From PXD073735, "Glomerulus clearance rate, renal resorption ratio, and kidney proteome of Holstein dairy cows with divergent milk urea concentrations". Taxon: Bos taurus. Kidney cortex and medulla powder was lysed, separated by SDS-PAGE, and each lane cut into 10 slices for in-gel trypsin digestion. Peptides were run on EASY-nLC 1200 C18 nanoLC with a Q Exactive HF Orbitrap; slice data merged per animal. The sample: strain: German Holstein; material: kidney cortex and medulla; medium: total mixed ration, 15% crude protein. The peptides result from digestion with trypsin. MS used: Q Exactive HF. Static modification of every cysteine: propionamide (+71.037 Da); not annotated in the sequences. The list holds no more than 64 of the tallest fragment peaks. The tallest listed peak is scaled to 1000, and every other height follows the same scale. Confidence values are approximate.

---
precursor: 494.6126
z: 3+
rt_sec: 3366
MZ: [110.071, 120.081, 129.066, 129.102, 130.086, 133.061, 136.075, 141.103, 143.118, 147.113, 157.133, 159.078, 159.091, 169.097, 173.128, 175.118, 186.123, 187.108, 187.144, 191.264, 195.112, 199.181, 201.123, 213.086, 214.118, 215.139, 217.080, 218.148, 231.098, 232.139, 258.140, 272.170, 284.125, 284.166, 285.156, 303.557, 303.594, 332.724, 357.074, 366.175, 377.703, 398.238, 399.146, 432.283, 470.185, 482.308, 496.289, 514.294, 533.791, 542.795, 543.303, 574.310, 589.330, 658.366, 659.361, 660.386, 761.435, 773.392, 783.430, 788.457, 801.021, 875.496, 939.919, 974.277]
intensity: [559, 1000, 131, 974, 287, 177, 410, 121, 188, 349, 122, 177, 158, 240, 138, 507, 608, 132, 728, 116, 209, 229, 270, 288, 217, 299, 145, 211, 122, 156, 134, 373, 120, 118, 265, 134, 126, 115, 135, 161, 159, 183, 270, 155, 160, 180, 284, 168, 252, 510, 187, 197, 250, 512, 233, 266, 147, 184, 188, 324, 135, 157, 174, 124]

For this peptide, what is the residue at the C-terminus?
K, that is, lysine.

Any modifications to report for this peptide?
No modification to report.

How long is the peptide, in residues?
Residue count: 14.

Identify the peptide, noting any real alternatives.
NVALPPETEVTLAK, confident, 99%

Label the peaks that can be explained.
129.102  y(1)-H2O
130.086  y(1)-NH3
147.113  y(1)
186.123  a(2)
201.123  y(2)-NH3
214.118  b(2)
218.148  y(2)
285.156  b(3)
398.238  b(4)
432.283  y(4)
533.791  y(10)-H2O(2+)
542.795  y(10)(2+)
660.386  y(6)
761.435  y(7)